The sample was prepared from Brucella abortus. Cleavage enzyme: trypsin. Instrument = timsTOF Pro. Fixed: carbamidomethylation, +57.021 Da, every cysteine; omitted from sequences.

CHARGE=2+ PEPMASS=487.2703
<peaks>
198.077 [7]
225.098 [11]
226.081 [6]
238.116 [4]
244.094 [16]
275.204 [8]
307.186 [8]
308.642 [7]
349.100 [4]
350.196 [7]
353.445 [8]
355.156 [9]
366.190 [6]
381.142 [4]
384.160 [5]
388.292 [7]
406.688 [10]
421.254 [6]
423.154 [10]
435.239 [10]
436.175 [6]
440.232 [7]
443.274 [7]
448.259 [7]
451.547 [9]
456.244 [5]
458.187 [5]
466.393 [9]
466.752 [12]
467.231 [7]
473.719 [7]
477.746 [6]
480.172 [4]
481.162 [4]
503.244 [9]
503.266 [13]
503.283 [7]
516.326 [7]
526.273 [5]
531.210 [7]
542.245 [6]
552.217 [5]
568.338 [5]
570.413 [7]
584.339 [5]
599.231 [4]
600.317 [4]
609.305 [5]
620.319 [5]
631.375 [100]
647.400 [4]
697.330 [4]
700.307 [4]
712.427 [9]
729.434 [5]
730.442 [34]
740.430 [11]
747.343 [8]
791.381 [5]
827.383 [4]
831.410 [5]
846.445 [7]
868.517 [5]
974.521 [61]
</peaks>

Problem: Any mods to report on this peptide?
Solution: The answer is no.

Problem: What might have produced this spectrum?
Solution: DQVDGALKK (secure)

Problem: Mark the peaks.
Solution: 226.08 is b2-H2O, 244.09 is b2, 275.20 is y2, 307.19 is y6-H2O^2, 388.29 is y3, 458.19 is b4, 631.38 is y6, 712.43 is y7-H2O, 730.44 is y7

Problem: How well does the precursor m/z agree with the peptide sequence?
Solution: Calc. m/z 487.2693, error +2.1 ppm.